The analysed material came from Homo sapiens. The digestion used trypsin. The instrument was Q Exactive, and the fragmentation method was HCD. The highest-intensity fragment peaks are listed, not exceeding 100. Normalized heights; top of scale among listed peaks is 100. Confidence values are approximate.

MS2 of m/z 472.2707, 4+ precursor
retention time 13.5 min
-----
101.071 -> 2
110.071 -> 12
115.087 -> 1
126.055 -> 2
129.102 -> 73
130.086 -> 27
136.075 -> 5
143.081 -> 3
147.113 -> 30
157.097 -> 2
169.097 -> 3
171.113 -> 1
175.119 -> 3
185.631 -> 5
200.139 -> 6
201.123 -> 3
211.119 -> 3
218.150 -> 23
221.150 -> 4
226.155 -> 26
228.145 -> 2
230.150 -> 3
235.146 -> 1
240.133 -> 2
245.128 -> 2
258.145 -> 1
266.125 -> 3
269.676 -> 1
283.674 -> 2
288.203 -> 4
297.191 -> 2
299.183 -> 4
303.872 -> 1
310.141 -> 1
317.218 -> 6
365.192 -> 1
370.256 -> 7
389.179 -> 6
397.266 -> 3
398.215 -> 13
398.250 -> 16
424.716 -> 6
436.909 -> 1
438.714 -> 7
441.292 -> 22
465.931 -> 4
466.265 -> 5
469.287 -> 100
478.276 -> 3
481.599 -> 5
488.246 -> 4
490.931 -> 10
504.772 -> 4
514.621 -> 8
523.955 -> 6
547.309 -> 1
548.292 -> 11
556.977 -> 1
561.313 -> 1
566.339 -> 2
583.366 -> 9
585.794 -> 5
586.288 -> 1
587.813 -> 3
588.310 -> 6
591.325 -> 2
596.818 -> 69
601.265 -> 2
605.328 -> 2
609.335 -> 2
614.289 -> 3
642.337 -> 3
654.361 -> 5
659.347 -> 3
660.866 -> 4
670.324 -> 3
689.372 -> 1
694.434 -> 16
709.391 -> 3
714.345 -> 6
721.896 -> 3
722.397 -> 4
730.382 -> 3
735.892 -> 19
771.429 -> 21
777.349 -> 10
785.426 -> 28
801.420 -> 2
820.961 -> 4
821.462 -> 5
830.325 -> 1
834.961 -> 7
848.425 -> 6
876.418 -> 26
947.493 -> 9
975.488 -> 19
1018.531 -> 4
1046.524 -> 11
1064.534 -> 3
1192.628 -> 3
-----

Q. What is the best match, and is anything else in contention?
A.
  ARAVAPKPSSRGEYVVAK [near certain]

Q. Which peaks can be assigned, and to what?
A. 469.287 [b5], 129.102 [y1-18], 596.818 [y11(2+)], 147.113 [y1], 785.426 [b15(2+)], 130.086 [y1-17], 226.155 [PK internal], 218.150 [y2], 441.292 [a5], 735.892 [b14(2+)], 694.434 [b7], 398.250 [b4], 398.215 [y11(3+)], 548.292 [y10(2+)], 490.931 [b14(3+)], 370.256 [a4], 834.961 [b16(2+)], 523.955 [b15(3+)], 200.139 [y2-18], 317.218 [y3], 588.310 [y11-17(2+)], 136.075 [imm. Y], 654.361 [b13(2+)], 821.462 [y16-18(2+) iso1], 299.183 [b3], 820.961 [y16-18(2+)], 504.772 [y9(2+)], 660.866 [y12(2+)], 614.289 [PSSRGE internal], 201.123 [y2-17], 211.119 [b2-17], 1192.628 [y11], 709.391 [y13(2+)], 587.813 [y11-18(2+)], 169.097 [AP internal], 283.674 [b6(2+)], 566.339 [b6], 297.191 [APK internal], 228.145 [b2], 556.977 [b16(3+)], 235.146 [b5(2+)], 171.113 [AV internal]

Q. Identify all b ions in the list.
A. b2, b3, b4, b5, b6, b7, b13, b14, b15 and b16.

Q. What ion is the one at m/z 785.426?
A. m/z 785.426 is identified as b15(2+), representing the first 15 residues (ARAVAPKPSSRGEYV), charge 2+.

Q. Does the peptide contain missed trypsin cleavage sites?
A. Missed after R2 and R11; count 2.

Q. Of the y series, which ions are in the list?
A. y1, y2, y3, y9, y10, y11, y12 and y13.